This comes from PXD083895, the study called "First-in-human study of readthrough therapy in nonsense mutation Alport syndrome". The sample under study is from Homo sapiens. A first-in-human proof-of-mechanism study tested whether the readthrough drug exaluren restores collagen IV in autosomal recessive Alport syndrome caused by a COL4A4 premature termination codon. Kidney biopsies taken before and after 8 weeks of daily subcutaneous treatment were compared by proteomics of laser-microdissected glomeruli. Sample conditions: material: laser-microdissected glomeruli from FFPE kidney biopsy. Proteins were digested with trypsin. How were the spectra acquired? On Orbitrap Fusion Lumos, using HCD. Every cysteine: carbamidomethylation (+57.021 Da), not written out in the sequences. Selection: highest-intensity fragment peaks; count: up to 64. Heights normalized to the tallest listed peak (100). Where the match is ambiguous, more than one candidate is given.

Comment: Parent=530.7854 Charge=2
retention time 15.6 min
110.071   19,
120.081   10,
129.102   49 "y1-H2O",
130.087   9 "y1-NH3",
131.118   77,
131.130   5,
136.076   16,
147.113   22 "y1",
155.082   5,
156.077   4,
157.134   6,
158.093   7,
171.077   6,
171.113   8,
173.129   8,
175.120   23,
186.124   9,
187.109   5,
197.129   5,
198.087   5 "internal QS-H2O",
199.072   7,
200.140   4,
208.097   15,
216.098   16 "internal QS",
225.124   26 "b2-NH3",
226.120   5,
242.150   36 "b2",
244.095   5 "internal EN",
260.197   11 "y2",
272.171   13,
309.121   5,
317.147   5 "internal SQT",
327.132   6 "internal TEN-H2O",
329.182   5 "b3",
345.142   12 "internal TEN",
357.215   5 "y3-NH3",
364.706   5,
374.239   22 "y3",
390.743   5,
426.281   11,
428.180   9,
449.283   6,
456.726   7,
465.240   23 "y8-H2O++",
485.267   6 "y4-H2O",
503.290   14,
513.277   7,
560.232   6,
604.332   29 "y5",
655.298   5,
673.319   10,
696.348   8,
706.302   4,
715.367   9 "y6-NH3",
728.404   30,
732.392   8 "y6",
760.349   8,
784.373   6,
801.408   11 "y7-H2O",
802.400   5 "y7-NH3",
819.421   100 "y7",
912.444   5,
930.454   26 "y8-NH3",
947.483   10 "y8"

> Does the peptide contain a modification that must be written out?
No modification to report.

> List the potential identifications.
LQSQTENLK
Chance of being right: 0.99

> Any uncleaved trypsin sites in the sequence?
Missed cleavages: none.

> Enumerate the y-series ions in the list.
y1, y2, y3, y5, y6, y7 and y8.